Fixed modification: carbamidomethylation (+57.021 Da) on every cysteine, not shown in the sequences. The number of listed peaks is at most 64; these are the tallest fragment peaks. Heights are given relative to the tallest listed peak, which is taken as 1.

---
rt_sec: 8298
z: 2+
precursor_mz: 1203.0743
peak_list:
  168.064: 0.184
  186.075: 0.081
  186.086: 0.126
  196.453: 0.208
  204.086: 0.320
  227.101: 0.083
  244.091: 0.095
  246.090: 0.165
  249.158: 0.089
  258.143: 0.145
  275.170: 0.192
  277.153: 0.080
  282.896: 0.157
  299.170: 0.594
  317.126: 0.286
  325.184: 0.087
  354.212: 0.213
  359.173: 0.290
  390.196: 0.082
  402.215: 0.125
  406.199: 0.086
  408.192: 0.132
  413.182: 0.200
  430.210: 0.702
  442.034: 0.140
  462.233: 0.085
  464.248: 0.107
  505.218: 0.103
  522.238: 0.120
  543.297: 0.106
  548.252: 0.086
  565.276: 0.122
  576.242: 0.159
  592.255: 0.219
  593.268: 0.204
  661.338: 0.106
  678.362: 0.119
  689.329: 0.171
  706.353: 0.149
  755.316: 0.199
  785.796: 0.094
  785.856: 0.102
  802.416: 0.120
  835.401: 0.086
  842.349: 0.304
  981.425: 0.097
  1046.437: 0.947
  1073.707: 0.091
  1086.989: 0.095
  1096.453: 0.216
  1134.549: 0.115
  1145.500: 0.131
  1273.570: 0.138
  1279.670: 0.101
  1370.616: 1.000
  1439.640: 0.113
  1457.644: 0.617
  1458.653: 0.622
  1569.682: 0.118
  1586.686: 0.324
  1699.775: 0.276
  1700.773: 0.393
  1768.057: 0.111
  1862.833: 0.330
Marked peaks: y2 +QK = 275.170 | y3 +D = 390.196 | y4 +D = 505.218 | y5 +S = 592.255 | y6 +Y = 755.316 | y7 +S = 842.349 | y9 +GF = 1046.437 | y10 +V = 1145.500 | y12 +AG = 1273.570 | y13 +P = 1370.616 | y14 +S = 1457.644 | y15 +E = 1586.686 | y16 +L = 1699.775 | y17 +Y = 1862.833 | b3 +IAN = 299.170 | b4 +M = 430.210 | b5 +L = 543.297 | b6 +Y = 706.353 | y2-NH3 = 258.143 | y14-H2O = 1439.640 | b4-NH3 = 413.182 | b6-NH3 = 689.329 | b7-NH3 = 802.416 | a4 = 402.215 | a6 = 678.362 | internal-AN = 186.086 | internal-DQ = 244.091 | internal-NM = 246.090 | internal-LY-CO = 249.158 | internal-LY = 277.153 | internal-ANM = 317.126 | internal-PAGV = 325.184 | internal-NML = 359.173 | internal-MLY = 408.192 | internal-NMLY = 522.238 | y14 M+1 = 1458.653 | y16 M+1 = 1700.773
Putative IDs:
1. IANMLYLESPAGVGFSYSDDQK (prob. 99%)
Chemical formula: C107H161N25O36S; Precursor error: +3.5 ppm; Explained intensity: 73%; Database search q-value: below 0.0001; Protein: Carboxypeptidase (ctsa, A0A671V0U9); Protein's organism: Sparus aurata

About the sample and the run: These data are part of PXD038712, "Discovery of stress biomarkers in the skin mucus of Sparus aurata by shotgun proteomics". Species of origin: Sparus aurata. Recorded for this sample: material: skin mucus; treatment: hypoxia. Protein digestion was performed with trypsin. Source instrument: Q Exactive.